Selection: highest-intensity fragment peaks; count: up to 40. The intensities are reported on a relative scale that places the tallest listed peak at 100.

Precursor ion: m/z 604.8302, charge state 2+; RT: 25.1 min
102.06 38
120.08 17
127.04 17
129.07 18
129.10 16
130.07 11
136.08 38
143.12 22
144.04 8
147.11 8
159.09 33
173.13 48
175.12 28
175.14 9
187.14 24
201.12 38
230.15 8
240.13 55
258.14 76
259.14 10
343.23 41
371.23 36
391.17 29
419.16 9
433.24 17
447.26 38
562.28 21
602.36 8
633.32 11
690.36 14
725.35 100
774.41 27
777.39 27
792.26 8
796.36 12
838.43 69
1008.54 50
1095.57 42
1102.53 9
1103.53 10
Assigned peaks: 433.24 is y3 +ETR(+28.03), 562.28 is y4 +E, 725.35 is y5 +Y, 838.43 is y6 +I, 1008.54 is y8 +GL, 1095.57 is y9 +S, 201.12 is b2 +IS, 258.14 is b3 +G, 371.23 is b4 +L, 240.13 is b3-H2O, 173.13 is a2, 230.15 is a3, 343.23 is a4, 447.26 is int. GLIY, 102.06 is imm(E), 136.08 is imm(Y)
Assignment: ISGLIYEETR(+28.03)
How sure: 25%
Alternative assignments: another sequence or form (prob. 75%)
Measured neutral mass: 1207.646 Da

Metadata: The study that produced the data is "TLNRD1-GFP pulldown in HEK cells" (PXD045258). Species: Homo sapiens. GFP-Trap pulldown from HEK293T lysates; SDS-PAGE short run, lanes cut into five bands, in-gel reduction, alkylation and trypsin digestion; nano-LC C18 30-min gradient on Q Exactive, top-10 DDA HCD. Recorded for this sample: strain: HEK293T; material: cell lysate; genotype: transient expression of GFP; treatment: GFP bait (control); medium: DMEM with 10% fetal bovine serum; extract: GFP-Trap pulldown. Protein digestion was performed with trypsin. MS/MS on Orbitrap Fusion Lumos, fragmentation by HCD.